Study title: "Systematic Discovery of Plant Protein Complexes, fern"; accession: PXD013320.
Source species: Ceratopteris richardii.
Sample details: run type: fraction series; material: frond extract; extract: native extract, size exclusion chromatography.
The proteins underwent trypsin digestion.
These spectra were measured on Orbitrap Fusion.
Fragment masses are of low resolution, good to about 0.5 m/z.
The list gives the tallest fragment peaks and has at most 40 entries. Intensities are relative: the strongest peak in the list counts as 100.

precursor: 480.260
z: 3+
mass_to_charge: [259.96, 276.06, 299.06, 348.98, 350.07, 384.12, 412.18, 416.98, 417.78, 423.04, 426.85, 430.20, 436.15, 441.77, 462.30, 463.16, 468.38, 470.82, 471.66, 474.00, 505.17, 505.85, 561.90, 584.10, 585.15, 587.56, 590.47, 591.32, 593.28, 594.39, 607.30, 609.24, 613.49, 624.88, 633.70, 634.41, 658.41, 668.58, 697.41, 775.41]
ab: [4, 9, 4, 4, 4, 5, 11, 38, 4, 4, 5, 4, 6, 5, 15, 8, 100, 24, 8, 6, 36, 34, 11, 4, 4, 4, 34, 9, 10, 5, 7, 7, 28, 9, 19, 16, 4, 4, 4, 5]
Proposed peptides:
- DGSGIGAALLAAAHSK [90%]
Modified residues: none; Theoretical neutral mass: 1437.7576 Da; Bond coverage: 5 of 15; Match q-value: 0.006; Species: Ceratopteris richardii; Observed mass: 1437.758 Da
Fragment ions: 697.41 (y7+); 505.17 (y11++); 561.90 (y12++); 590.47 (y13++); 633.70 (y14++); 259.96 (b3+); 430.20 (b5+); 624.88 (y14-H2O++); 299.06 (b4-H2O+); 412.18 (b5-H2O+)